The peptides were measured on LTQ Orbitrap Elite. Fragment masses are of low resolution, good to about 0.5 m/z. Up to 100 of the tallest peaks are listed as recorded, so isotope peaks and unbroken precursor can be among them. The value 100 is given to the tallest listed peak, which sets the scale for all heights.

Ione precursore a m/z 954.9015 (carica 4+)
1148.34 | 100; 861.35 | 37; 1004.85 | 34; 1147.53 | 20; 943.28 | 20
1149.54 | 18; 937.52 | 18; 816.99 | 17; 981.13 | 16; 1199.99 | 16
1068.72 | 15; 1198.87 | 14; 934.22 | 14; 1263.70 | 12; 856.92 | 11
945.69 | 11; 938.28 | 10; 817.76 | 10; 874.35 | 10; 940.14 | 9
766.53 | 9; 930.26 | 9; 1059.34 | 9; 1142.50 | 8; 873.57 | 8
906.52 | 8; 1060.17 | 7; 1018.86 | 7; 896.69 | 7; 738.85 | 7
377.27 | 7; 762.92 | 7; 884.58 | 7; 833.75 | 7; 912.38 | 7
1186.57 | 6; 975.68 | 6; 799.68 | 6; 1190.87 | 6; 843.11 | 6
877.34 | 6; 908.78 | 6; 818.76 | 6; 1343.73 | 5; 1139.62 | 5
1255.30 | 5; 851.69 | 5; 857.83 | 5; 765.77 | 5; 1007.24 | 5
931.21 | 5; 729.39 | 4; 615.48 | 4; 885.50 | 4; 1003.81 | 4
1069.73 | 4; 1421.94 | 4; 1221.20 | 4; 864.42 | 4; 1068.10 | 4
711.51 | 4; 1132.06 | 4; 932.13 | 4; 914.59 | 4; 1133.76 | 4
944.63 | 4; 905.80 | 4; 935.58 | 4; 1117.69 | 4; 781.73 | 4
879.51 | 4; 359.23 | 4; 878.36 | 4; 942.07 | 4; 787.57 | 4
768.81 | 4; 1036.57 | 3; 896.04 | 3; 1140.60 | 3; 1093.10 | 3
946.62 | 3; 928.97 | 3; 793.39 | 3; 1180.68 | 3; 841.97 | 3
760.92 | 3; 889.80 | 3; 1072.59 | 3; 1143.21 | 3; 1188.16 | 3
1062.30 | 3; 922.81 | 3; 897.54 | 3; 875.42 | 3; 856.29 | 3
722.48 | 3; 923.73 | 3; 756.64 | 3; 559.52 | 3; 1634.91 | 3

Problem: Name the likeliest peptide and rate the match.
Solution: C[+57.0215]TDPKFQGPTC[+57.0215]ETC[+57.0215]QTC[+57.0215]LGVC[+57.0215]AEHKEC[+57.0215]VQC[+57.0215]R
Confidence: almost certain

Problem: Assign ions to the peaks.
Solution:
* 816.99 = y_13++
* 873.57 = y_14++
* 877.34 = b_7
* 878.36 = b_7 13C
* 934.22 = b_8
* 981.13 = y_24+++
* 1036.57 = b_17++
* 1059.34 = y_17-H2O++ or y_17-NH3++
* 1068.10 = y_17++
* 1093.10 = b_18++
* 1148.34 = y_18++
* 1198.87 = y_19++